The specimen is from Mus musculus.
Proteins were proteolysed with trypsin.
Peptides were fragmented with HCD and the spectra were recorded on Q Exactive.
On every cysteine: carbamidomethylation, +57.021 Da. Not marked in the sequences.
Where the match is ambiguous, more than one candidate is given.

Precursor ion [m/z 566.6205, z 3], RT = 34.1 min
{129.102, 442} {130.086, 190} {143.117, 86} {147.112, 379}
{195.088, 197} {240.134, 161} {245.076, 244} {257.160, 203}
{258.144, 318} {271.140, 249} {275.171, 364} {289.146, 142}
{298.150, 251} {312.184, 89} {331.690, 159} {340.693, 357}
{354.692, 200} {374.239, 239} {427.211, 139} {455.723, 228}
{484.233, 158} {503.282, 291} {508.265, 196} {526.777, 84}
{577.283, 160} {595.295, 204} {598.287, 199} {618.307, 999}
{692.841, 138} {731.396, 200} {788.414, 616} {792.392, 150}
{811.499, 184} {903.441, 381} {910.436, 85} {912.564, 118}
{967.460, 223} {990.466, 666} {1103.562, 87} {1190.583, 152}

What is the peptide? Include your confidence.
AK[+114.0429]GHSLSDGLDEVQK (almost certain, 99%)

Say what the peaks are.
129.102	y1-H2O
130.086	y1-NH3
147.112	y1
195.088	int(GH)
245.076	int(DE)
257.160	y2-H2O
258.144	y2-NH3
275.171	y2
289.146	b5-H2O^2+
298.150	b5^2+
354.692	b6^2+
374.239	y3
455.723	b8^2+
484.233	b9^2+
503.282	y4
508.265	b4
577.283	b5-H2O
595.295	b5
598.287	b11^2+
618.307	y5
692.841	y13^2+
731.396	y6
788.414	y7
903.441	y8
910.436	b8
967.460	b9
990.466	y9
1103.562	y10
1190.583	y11

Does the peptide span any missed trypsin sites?
Zero missed sites.